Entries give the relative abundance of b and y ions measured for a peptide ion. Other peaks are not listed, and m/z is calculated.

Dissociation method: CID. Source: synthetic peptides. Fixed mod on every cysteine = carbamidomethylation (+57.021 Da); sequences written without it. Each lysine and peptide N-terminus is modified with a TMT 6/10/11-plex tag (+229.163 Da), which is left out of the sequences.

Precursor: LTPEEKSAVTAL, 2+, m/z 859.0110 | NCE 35
343.254,180 [b1] 444.302,220 [b2] 578.853,90 [b6^2+]
622.369,170 [b7^2+] 637.364,10 [y10^2+] 657.887,519 [b8^2+]
670.397,100 [b4] 687.888,10 [y11^2+] 707.421,999 [b9^2+]
757.945,869 [b10^2+] 793.464,799 [b11^2+] 799.440,120 [b5]
918.582,110 [y7] 1047.625,90 [y8] 1156.698,20 [b6]
1176.667,20 [y9] 1243.730,30 [b7] 1273.720,390 [y10]
1314.767,20 [b8] 1374.768,200 [y11] 1413.835,20 [b9]

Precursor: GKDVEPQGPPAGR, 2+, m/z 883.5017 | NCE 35
341.685,10 [y7^2+] 400.230,10 [y4] 497.283,70 [y5]
542.824,10 [b6^2+] 554.305,90 [y6] 606.853,20 [b7^2+]
635.364,30 [b8^2+] 644.450,80 [b2] 682.363,20 [y7]
683.890,60 [b9^2+] 732.417,30 [b10^2+] 740.409,40 [y12^2+]
759.477,759 [b3] 767.935,30 [b11^2+] 779.416,999 [y8]
796.446,80 [b12^2+] 858.545,130 [b4] 908.458,50 [y9]
987.588,709 [b5] 1007.527,589 [y10] 1084.640,10 [b6]
1122.554,70 [y11] 1212.699,80 [b7] 1269.720,110 [b8]
1479.812,10 [y12] 1591.884,50 [b12]

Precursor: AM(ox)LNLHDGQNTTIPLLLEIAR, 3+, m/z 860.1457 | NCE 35
359.240,20 [y3] 463.260,50 [b6^2+] 488.283,70 [y4]
520.773,70 [b7^2+] 549.284,40 [b8^2+] 601.367,50 [y5]
613.313,150 [b9^2+] 670.335,200 [b10^2+] 675.370,60 [b4]
714.451,40 [y6] 720.859,60 [b11^2+] 741.438,10 [y13^2+]
771.383,70 [b12^2+] 788.454,130 [b5] 827.535,180 [y7]
895.992,60 [y16^2+] 924.588,999 [y8] 925.513,509 [b6]
932.993,20 [b15^2+] 952.534,10 [y17^2+] 989.535,30 [b16^2+]
1037.672,170 [y9] 1040.540,30 [b7] 1046.077,30 [b17^2+]
1097.561,10 [b8] 1110.598,40 [b18^2+] 1138.719,190 [y10]
1139.615,100 [y20^2+] 1167.141,10 [b19^2+] 1202.659,10 [b20^2+]
1239.767,100 [y11] 1353.810,90 [y12] 1481.869,10 [y13]
1538.890,40 [y14] 1653.917,30 [y15] 1654.842,40 [b13]

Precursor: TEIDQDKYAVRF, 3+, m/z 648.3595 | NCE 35
322.187,20 [y2] 331.218,20 [b1] 421.256,20 [y3]
460.260,100 [b2] 492.293,50 [y4] 506.811,589 [y6^2+]
564.324,40 [y7^2+] 573.345,40 [b3] 628.353,999 [y8^2+]
655.356,20 [y5] 685.867,20 [y9^2+] 688.371,539 [b4]
726.393,50 [b8^2+] 742.409,110 [y10^2+] 761.911,180 [b9^2+]
806.930,30 [y11^2+] 811.445,170 [b10^2+] 816.430,20 [b5]
931.457,250 [b6] 1012.614,10 [y6]

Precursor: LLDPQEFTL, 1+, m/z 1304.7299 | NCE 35
456.338,60 [b2] 571.365,999 [b3] 734.372,80 [y6]
796.477,70 [b5] 925.519,250 [b6] 962.483,10 [y8]
1072.588,300 [b7] 1173.635,270 [b8]

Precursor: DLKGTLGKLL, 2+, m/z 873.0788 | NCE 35
345.197,90 [b1] 386.778,10 [y5^2+] 458.281,20 [b2]
602.444,20 [y3] 644.442,90 [y8^2+] 659.465,90 [y4]
700.984,999 [y9^2+] 750.990,360 [b8^2+] 772.549,50 [y5]
807.531,350 [b9^2+] 815.539,120 [b3] 930.619,160 [y7]
973.608,40 [b5] 1086.692,50 [b6] 1143.714,30 [b7]
1287.876,30 [y8] 1400.960,50 [y9]

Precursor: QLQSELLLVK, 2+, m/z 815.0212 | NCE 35
358.229,599 [b1] 376.276,999 [y1] 471.313,420 [b2]
472.323,40 [y6^2+] 475.344,769 [y2] 588.428,789 [y3]
599.371,609 [b3] 686.403,300 [b4] 701.512,539 [y4]
928.530,709 [b6] 943.639,190 [y6] 1030.671,589 [y7]
1041.614,939 [b7] 1154.698,829 [b8] 1158.729,340 [y8]
1253.767,659 [b9] 1271.814,579 [y9]

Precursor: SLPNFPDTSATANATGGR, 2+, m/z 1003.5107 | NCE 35
289.162,50 [y3] 317.202,300 [b1] 390.210,40 [y4]
430.286,779 [b2] 461.247,50 [y5] 527.339,20 [b3]
575.290,60 [y6] 641.382,380 [b4] 646.327,80 [y7]
740.345,10 [y15^2+] 747.374,110 [y8] 788.450,709 [b5]
818.411,120 [y9] 845.413,110 [y17^2+] 885.503,30 [b6]
905.444,140 [y10] 1006.491,150 [y11] 1101.578,60 [b8]
1121.518,60 [y12] 1188.610,70 [b9] 1218.571,999 [y13]
1259.647,30 [b10] 1360.695,50 [b11] 1365.639,180 [y14]
1431.732,40 [b12] 1479.682,50 [y15] 1545.775,30 [b13]
1576.735,999 [y16] 1616.812,40 [b14] 1689.819,70 [y17]
1717.859,10 [b15] 1831.902,30 [b17]

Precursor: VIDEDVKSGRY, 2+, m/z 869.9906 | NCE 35
329.239,170 [b1] 395.204,30 [y3] 442.323,90 [b2]
469.785,90 [y6^2+] 482.236,40 [y4] 527.298,30 [y7^2+]
557.350,669 [b3] 591.819,360 [y8^2+] 629.376,20 [b7^2+]
649.333,40 [y9^2+] 672.892,40 [b8^2+] 686.392,120 [b4]
701.403,30 [b9^2+] 705.875,50 [y10^2+] 779.454,599 [b10^2+]
801.419,959 [b5] 839.494,220 [y5] 900.488,40 [b6]
938.562,999 [y6] 1053.589,160 [y7] 1182.632,619 [y8]
1257.745,50 [b7] 1297.659,150 [y9] 1344.777,20 [b8]
1401.799,20 [b9] 1410.743,210 [y10]

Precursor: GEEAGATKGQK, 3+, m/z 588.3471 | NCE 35
188.642,74 [y1^2+] 287.192,148 [b1] 376.276,999 [y1]
416.234,333 [b2] 459.810,296 [y4^2+] 504.334,148 [y2]
510.334,518 [y5^2+] 545.277,925 [b3] 561.356,740 [y3]
574.364,814 [y7^2+] 601.843,259 [b8^2+] 609.882,999 [y8^2+]
616.314,296 [b4] 630.353,185 [b9^2+] 673.335,222 [b5]
674.403,703 [y9^2+] 694.383,555 [b10^2+] 738.925,111 [y10^2+]
744.373,222 [b6] 845.420,111 [b7] 918.614,74 [y4]
1019.661,111 [y5]

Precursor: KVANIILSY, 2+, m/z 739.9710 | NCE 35
269.113,10 [y2] 436.292,150 [b4^2+] 492.834,430 [b5^2+]
549.376,879 [b6^2+] 587.428,20 [b1] 605.918,999 [b7^2+]
649.434,559 [b8^2+] 686.497,10 [b2] 722.408,30 [y6]
757.534,10 [b3] 871.577,20 [b4] 984.661,60 [b5]
1097.745,80 [b6] 1210.829,20 [b7]

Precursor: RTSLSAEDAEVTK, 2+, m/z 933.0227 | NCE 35
376.276,132 [y1] 386.271,29 [b1] 477.323,162 [y2]
576.392,220 [y3] 645.330,15 [b10^2+] 687.435,44 [b4]
694.865,29 [b11^2+] 705.434,59 [y4] 745.388,44 [b12^2+]
774.467,15 [b5] 776.472,940 [y5] 845.504,176 [b6]
891.498,220 [y6] 974.547,132 [b7] 1020.541,44 [y7]
1089.574,999 [b8] 1091.578,44 [y8] 1160.611,59 [b9]
1178.610,44 [y9] 1289.653,176 [b10] 1291.694,29 [y10]
1378.726,44 [y11] 1388.722,73 [b11] 1479.774,88 [y12]
1489.770,88 [b12]

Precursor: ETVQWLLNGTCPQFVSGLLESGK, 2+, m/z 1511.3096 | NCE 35
433.297,30 [y2] 460.260,130 [b2] 520.329,300 [y3]
559.329,350 [b3] 649.372,150 [y4] 687.387,659 [b4]
745.924,20 [y12^2+] 762.456,290 [y5] 873.467,709 [b5]
875.540,240 [y6] 876.464,60 [y14^2+] 932.561,300 [y7]
986.551,999 [b6] 1018.538,10 [y17^2+] 1019.593,779 [y8]
1099.635,779 [b7] 1118.662,310 [y9] 1213.678,539 [b8]
1265.730,310 [y10] 1270.699,190 [b9] 1371.747,260 [b10]
1393.789,30 [y11] 1490.842,749 [y12] 1531.778,120 [b11]
1628.830,30 [b12] 1650.872,240 [y13] 1751.920,100 [y14]
1756.889,70 [b13] 1808.941,300 [y15] 1903.957,50 [b14]
1922.984,260 [y16]